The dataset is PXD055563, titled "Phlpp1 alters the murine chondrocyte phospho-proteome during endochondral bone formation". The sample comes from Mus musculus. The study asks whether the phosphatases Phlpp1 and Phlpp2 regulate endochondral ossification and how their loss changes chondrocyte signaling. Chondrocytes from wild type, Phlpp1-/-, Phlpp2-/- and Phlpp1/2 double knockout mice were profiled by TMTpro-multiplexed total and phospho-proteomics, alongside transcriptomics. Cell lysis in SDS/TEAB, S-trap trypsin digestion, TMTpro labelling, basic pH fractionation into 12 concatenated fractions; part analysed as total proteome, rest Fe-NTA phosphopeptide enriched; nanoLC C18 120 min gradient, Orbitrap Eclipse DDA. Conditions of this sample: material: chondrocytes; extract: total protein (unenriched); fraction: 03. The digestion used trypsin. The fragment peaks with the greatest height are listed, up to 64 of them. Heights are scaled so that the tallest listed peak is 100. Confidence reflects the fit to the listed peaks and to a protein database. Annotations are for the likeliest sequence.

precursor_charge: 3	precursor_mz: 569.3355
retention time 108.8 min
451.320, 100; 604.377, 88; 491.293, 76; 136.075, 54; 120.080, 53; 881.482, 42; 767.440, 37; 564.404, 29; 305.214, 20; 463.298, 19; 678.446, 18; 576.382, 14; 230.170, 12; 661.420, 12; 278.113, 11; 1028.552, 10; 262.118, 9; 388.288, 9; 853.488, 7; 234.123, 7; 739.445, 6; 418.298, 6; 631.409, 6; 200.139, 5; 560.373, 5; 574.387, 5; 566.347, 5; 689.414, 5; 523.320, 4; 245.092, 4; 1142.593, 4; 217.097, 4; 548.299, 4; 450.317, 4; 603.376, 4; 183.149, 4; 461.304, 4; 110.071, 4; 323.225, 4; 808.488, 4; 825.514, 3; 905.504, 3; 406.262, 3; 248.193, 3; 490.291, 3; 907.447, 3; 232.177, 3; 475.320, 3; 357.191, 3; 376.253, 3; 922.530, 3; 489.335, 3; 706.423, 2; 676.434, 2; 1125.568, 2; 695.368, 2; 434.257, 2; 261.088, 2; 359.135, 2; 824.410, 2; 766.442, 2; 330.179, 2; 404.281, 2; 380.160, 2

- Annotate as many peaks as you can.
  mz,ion
451.320,y1 +K[TMTpro]
564.404,y2 +I
678.446,y3 +N
825.514,y4 +F
491.293,b1 +[TMTpro]-W
604.377,b2 +I
767.440,b3 +Y
881.482,b4 +N
1028.552,b5 +F
1142.593,b6 +N
661.420,y3-NH3
808.488,y4-NH3
922.530,y5-NH3
1125.568,b6-NH3
463.298,a1
576.382,a2
739.445,a3
853.488,a4
234.123,internal NF-CO
262.118,internal NF
278.113,internal YN
120.080,Imm-F
136.075,Imm-Y
305.214,tag ion

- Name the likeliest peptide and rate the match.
  [TMTpro]-WIYNFNIK[TMTpro] (confident, 99%)

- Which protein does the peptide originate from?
  DnaJ homolog subfamily C member 25 (Dnajc25, A2ALW5), residues 263 to 270.

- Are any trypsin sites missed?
  There are none.

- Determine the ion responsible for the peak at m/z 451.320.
  Peak at m/z 451.320, assigned y1: the last residue (K), charge 1+.